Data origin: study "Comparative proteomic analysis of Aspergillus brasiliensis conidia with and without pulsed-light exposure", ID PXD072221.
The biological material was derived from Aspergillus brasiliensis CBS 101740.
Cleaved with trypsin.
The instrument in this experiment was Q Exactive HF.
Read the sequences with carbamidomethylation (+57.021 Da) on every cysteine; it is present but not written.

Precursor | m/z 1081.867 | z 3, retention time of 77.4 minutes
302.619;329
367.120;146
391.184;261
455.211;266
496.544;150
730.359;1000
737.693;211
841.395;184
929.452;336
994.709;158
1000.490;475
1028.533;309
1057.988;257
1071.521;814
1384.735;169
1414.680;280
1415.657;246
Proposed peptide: TLENIETARPFEDLTVDEVAAAQPEIDEK
Match probability: 90%
Mods: none
Chemical formula: C140H223N35O53
Share of listed intensity explained: 70%
Backbone bonds with an ion: 7 of 28
Protein match: ATP synthase subunit d, mitochondrial (ASPBRDRAFT_46373, A0A1L9UBK4)
Location: 120-148
Taxon: Aspergillus brasiliensis
Residues the ladder does not order: T1-R9, P10-V16, D17-V19, A22-Q23, P24-I26, D27-K29
Assignments: y3 at 391.184, y6 at 730.359, y8 at 929.452, y9 at 1000.490, y10 at 1071.521, y13 at 1414.680, b9 at 1028.533, y7-NH3 at 841.395, PEID internal at 455.211